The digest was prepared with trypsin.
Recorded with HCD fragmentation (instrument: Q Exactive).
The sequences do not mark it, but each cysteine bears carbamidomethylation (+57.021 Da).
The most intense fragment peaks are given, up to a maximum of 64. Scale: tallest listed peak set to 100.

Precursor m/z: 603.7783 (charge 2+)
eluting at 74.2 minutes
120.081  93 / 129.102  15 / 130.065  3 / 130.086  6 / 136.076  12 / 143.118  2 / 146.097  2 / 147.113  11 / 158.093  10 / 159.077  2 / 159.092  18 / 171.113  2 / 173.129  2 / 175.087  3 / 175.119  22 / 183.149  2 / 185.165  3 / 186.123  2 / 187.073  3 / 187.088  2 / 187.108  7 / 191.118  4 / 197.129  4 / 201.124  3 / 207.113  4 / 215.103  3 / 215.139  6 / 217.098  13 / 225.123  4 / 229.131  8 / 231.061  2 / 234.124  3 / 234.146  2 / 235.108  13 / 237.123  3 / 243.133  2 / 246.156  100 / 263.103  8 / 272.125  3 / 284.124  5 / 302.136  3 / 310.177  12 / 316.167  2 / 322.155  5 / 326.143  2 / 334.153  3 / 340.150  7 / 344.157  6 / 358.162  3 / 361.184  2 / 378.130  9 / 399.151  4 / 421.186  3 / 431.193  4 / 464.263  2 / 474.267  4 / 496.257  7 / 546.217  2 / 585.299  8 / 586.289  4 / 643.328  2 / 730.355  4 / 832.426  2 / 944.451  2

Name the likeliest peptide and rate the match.
FDDVSFWYK (confident, 99%)

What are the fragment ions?
y1+ = 147.11 | y2+ = 310.18 | y3+ = 496.26 | y4+ = 643.33 | y5+ = 730.36 | y7+ = 944.45 | b2+ = 263.10 | b3+ = 378.13 | y1-H2O+ = 129.10 | y1-NH3+ = 130.09 | b5-H2O+ = 546.22 | a2+ = 235.11 | int DVS-H2O = 284.12 | int DVS = 302.14 | int SFW = 421.19 | imm(F) = 120.08 | imm(Y) = 136.08 | imm(W) = 159.09

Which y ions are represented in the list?
y1, y2, y3, y4, y5 and y7.

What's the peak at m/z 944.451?
At m/z 944.451: y7+, corresponding to the last 7 residues (DVSFWYK), charge 1+.